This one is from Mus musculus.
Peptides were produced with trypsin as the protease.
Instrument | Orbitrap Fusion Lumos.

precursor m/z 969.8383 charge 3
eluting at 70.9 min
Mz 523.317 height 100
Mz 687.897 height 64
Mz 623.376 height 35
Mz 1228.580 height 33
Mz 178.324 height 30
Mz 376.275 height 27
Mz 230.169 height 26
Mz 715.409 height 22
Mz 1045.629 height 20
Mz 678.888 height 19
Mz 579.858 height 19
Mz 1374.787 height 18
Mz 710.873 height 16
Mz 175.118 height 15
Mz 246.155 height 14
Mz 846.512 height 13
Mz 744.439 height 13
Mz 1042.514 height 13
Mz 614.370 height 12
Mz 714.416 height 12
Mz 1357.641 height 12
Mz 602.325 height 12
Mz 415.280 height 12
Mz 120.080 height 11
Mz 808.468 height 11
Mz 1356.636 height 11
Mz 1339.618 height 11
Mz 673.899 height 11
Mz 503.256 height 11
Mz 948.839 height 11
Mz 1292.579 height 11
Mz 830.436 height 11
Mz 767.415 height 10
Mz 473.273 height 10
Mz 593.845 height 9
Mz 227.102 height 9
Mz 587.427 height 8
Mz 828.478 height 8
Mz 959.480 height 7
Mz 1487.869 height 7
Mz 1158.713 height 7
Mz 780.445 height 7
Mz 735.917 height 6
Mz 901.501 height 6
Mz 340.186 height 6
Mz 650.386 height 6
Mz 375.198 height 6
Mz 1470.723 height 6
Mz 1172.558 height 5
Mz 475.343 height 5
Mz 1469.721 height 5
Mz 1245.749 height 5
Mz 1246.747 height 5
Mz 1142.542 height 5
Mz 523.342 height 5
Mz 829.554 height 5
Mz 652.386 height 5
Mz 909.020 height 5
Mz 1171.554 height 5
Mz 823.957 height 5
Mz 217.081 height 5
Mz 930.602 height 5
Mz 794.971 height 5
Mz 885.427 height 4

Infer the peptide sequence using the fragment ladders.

Neutral precursor mass: 2906.493 Da, from m/z 969.8383 at charge 3+.

y series, C-terminal residue first, counted from water plus a proton (19.018):
y1 175.118: +156.100 = R
y2 246.155: +71.037 = A
y3 375.198: +129.043 = E
y4 503.256: +128.058 = Q
y5 602.325: +99.069 = V
y6 715.409: +113.084 = L/I
y7 830.436: +115.027 = D
y8 959.480: +129.044 = E
y ion 1292.579: +333.099 = a gap, perhaps M(+15.99) + W
Step from the final y ion to the whole peptide (MH+): 1614.92 = unidentified residues

b ladder, starting at 1.007 for a proton, read from the N-terminus:
b1 587.427: +586.420 = K(+229.16) with the terminal +229.16
b3 829.554: +242.127 = a gap, perhaps E + L/I
b4 930.602: +101.048 = T
b5 1045.629: +115.027 = D
b6 1158.713: +113.084 = L/I
b7 1245.749: +87.036 = S
b8 1374.787: +129.038 = possibly E
b9 1487.869: +113.082 = L/I

Given the precursor mass, the b ion at 1487.869 and the y ion at 1292.579 break bonds that are 128.06 apart: Q

Combined: [+229.1629]-K[+229.1629][242.127 Da]TDLS[129.038 Da]LQ[333.099 Da]EDLVQEAR. These steps give only the mass of each gap. L = Leu or Ile.

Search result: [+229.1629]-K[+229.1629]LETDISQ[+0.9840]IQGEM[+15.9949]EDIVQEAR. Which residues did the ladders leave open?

- LE: calculated 242.127, observed 242.127
- Q[+0.9840]: calculated 129.043, observed 129.038
- GEM[+15.9949]: calculated 333.099, observed 333.099
The whole peptide comes to 2906.495 Da, against 2906.493 measured.

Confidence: 99%
Ions assigned: [(175.118, "y1"), (217.081, "internal TD"), (230.169, "intact tag"), (246.155, "y2"), (375.198, "y3"), (415.280, "b3²⁺"), (503.256, "y4"), (523.317, "b5²⁺"), (579.858, "b6²⁺"), (587.427, "b1"), (602.325, "y5"), (614.370, "b7-H2O²⁺"), (623.376, "b7²⁺"), (678.888, "b8-H2O²⁺"), (687.897, "b8²⁺"), (715.409, "y6"), (744.439, "b9²⁺"), (808.468, "b10²⁺"), (829.554, "b3"), (830.436, "y7"), (901.501, "b12²⁺"), (930.602, "b4"), (959.480, "y8"), (1042.514, "y9-CH4SO"), (1045.629, "b5"), (1158.713, "b6"), (1171.554, "y10-CH4SO"), (1172.558, "y10-CH4SO M+1"), (1228.580, "y11-CH4SO"), (1245.749, "b7"), (1246.747, "b7 M+1"), (1292.579, "y11"), (1356.636, "y12-CH4SO"), (1357.641, "y12-CH4SO M+1"), (1374.787, "b8"), (1469.721, "y13-CH4SO"), (1470.723, "y13-CH4SO M+1"), (1487.869, "b9")]